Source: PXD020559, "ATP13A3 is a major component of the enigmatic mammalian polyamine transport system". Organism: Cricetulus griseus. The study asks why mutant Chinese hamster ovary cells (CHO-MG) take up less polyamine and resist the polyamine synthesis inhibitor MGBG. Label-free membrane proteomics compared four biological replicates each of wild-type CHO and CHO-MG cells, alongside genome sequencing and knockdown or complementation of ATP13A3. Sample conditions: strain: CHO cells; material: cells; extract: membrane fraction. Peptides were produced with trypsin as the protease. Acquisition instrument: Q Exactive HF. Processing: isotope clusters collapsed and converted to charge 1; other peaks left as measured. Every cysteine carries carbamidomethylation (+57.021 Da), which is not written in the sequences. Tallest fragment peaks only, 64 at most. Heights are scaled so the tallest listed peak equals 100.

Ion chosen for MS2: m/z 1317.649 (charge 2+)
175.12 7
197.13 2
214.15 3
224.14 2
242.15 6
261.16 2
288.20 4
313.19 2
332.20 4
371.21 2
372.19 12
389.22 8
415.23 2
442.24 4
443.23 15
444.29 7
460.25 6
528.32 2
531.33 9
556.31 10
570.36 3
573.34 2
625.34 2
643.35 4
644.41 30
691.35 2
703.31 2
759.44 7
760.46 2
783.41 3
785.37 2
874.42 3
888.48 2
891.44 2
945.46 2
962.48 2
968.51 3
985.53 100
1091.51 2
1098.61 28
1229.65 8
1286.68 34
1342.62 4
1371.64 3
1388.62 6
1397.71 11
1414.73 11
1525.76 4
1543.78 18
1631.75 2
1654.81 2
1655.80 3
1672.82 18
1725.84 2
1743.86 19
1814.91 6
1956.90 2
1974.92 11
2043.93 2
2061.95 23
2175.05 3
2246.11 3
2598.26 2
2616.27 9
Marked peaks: 175.12 (y(1)) | 214.15 (a(2)) | 224.14 (b(2)-H2O) | 242.15 (b(2)) | 261.16 (internal LF) | 288.20 (y(2)) | 332.20 (internal LFA) | 371.21 (b(3)-H2O) | 372.19 (b(3)-NH3) | 389.22 (b(3)) | 442.24 (b(4)-H2O) | 443.23 (b(4)-NH3) | 444.29 (y(4)) | 460.25 (b(4)) | 531.33 (y(5)) | 556.31 (b(5)-NH3) | 573.34 (b(5)) | 643.35 (b(6)-NH3) | 644.41 (y(6)) | 759.44 (y(7)) | 874.42 (b(8)-NH3) | 888.48 (y(8)) | 891.44 (b(8)) | 962.48 (b(9)) | 968.51 (y(9)-NH3) | 985.53 (y(9)) | 1091.51 (b(10)) | 1098.61 (y(10)) | 1229.65 (y(11)) | 1286.68 (y(12)) | 1388.62 (b(13)-NH3) | 1397.71 (y(13)-NH3) | 1414.73 (y(13)) | 1525.76 (y(14)-H2O) | 1543.78 (y(14)) | 1631.75 (b(15)-H2O) | 1654.81 (y(15)-H2O) | 1655.80 (y(15)-NH3) | 1672.82 (y(15)) | 1725.84 (y(16)-H2O) | 1743.86 (y(16)) | 1814.91 (y(17)) | 1956.90 (y(18)-H2O) | 1974.92 (y(18)) | 2043.93 (y(19)-H2O) | 2061.95 (y(19)) | 2175.05 (y(20))
Proposed peptide: QLFALSCAAEEQGMLPEDLSGVIR
Certainty: 99%
PTMs: only the fixed ones
Molecular formula: C113H184N30O38S2
Share of listed intensity explained: 91%
Bonds covered: 21 of 23
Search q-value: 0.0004
Precursor neutral mass: 2633.283 Da
Stretches of unproven order: Q1-L2, G21-V22